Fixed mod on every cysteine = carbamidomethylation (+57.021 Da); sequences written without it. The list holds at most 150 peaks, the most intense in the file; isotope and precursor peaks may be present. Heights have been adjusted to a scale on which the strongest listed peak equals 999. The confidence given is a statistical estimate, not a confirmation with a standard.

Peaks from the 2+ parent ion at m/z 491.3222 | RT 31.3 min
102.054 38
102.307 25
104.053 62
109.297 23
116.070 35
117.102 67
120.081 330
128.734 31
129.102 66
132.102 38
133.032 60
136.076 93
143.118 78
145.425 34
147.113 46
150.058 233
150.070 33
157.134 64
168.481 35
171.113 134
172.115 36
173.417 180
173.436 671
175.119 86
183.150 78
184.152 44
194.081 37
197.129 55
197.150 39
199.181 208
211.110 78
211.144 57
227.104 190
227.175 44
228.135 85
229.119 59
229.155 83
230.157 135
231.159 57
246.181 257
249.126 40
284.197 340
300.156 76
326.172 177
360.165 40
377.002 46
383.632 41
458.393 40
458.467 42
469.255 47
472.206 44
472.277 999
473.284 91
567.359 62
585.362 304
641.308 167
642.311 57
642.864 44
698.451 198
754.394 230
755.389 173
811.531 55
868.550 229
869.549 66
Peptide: IGLLLPEVK
Estimated confidence: secure, 99%
Other contenders: n/a
Molecular formula: C47H84N10O12; Measured neutral mass: 980.630 Da; Termini: one end was not made by the enzyme; Order not fixed by the main ion series: P6-E7
Peak assignments:
ion	m/z
immonium E	102.05
y(1)-H2O	129.10
a(2)	143.12
y(1)	147.11
b(2)	171.11
b(2) 13C	172.12
y(2)-NH3	229.16
y(2)	246.18
b(3)	284.20
int. PEV	326.17
y(4)	472.28
y(4) 13C	473.28
y(5)	585.36
y(6)	698.45
y(7)	811.53
y(8)	868.55
y(8) 13C	869.55

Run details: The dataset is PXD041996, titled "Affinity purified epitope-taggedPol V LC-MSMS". Sample origin: Arabidopsis thaliana. RNA polymerase V was affinity purified from an Arabidopsis thaliana T87 cell line stably expressing FLAG-tagged NRPE1 and analysed by LC-MS/MS to confirm its subunit composition, supporting a cryo-EM structure of the Pol V elongation complex bound to KTF1. A single run was acquired. Sample details: strain: T87 cell line; material: cultured cells; genotype: stably expressing 3xFLAG-10xHis-NRPE1 and GFP; extract: anti-FLAG affinity purified Pol V complex; medium: JPL3 medium. Digest: trypsin. Peptides were fragmented with HCD and the spectra were recorded on Q Exactive.